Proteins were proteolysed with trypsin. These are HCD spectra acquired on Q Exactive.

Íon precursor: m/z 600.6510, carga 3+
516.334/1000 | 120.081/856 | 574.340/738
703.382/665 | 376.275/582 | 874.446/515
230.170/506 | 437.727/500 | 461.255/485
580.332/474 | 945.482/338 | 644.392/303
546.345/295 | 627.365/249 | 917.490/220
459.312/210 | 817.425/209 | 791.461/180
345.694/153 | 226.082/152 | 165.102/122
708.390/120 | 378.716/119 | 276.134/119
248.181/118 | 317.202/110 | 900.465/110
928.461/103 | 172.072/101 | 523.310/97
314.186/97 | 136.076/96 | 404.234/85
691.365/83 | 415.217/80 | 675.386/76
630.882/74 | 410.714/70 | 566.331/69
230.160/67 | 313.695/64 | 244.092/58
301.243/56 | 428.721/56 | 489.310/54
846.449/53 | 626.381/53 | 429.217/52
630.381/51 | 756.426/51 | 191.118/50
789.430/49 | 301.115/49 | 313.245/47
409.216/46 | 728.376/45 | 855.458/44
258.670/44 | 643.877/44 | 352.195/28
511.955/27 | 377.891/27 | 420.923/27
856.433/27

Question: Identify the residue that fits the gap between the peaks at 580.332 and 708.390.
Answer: The distance between the peaks is 128.058, which fits the residue mass of glutamine (Q), 128.059.

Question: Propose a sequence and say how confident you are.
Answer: [+229.1629]-SSGIENGAFQGM[+15.9949]K[+229.1629]
Match confidence: confident
Close rivals: -

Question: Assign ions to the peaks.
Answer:
120.081	F immonium
172.072	internal-NG
226.082	internal-EN-H2O
230.170	intact tag
244.092	internal-EN
276.134	internal-FQ
301.115	internal-ENG
317.202	b1+
376.275	y1+
404.234	b2+
459.312	y2-CH4SO+
461.255	b3+
516.334	y3-CH4SO+
523.310	y2+
546.345	a4+
574.340	b4+
580.332	y3+
644.392	y4-CH4SO+
675.386	a5+
691.365	y4-NH3+
703.382	b5+
708.390	y4+
789.430	a6+
791.461	y5-CH4SO+
817.425	b6+
846.449	a7+
855.458	y5+
856.433	b7-H2O+
874.446	b7+
900.465	prec++
917.490	a8+
928.461	b8-NH3+
945.482	b8+

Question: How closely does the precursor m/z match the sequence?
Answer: Computed m/z 600.6503, giving +1.2 ppm error.

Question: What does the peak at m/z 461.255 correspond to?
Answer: The peak at m/z 461.255 comes from b3+, that is, the first 3 residues (SSG), charge 1+.

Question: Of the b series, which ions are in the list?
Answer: b1, b2, b3, b4, b5, b6, b7 and b8.